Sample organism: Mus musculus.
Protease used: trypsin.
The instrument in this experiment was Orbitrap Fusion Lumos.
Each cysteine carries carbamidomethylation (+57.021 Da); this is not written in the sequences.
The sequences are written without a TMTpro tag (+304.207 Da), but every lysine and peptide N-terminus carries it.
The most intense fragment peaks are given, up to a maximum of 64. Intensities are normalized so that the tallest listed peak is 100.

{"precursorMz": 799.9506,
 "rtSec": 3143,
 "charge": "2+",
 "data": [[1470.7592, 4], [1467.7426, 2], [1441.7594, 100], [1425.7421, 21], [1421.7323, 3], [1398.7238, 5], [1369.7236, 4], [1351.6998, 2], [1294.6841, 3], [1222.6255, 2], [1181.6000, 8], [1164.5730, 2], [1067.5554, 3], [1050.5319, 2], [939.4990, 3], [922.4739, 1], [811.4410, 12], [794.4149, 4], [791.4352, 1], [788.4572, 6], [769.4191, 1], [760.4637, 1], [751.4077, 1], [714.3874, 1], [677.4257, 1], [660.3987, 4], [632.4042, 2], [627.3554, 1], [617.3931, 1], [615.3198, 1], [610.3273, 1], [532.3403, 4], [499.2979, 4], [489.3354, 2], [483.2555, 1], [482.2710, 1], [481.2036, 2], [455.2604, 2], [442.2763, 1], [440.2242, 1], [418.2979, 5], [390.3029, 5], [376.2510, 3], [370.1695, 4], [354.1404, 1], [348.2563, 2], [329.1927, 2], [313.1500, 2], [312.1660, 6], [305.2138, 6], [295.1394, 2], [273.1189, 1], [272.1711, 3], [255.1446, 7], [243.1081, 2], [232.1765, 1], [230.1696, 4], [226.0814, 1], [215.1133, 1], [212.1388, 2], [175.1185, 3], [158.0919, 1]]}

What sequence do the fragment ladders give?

At charge 2+, a precursor m/z of 799.9506 gives a neutral mass of 1597.887 Da.

In the y series, reading runs from the C-terminus and begins at water plus a proton (19.018):
y1 175.1185: +156.1007 = R
y2 272.1711: +97.0526 = P
y3 329.1927: +57.0216 = G
y4 442.2763: +113.0836 = L/I
y5 499.2979: +57.0216 = G
y6 627.3554: +128.0575 = Q
y7 714.3874: +87.0320 = S
y8 811.4410: +97.0536 = P
y9 939.4990: +128.0580 = Q
y10 1067.5554: +128.0564 = Q
y11 1181.6000: +114.0446 = N
Remaining mass between the last y ion and MH+: 417.29 = L/I with the terminal +304.21

b ions in order from the N-terminus, measured from a proton (1.007):
b1 418.2979: +417.2906 = L/I with the terminal +304.21
b2 532.3403: +114.0424 = N
b3 660.3987: +128.0584 = Q
b4 788.4572: +128.0585 = Q

This spectrum was matched to LNQQPSQGLGPR, which has a computed mass of 1597.886 Da. The ladders do not distinguish L from I.

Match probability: 99%
Peak annotations:
y1 175.12
y2 272.17
y3 329.19
y4 442.28
y5 499.30
y6 627.36
y7 714.39
y8 811.44
y9 939.50
y10 1067.56
y11 1181.60
b1 418.30
b2 532.34
b3 660.40
b4 788.46
y1-NH3 158.09
y2-NH3 255.14
y3-NH3 312.17
y5-NH3 482.27
y6-NH3 610.33
y8-NH3 794.41
y9-NH3 922.47
y10-NH3 1050.53
y11-NH3 1164.57
a1 390.30
a3 632.40
a4 760.46
prec-NH3++ 791.44
internal SQG 273.12
internal QPS-H2O 295.14
internal QPS 313.15
internal PSQG 370.17
internal PSQGL 483.26
whole tag 305.21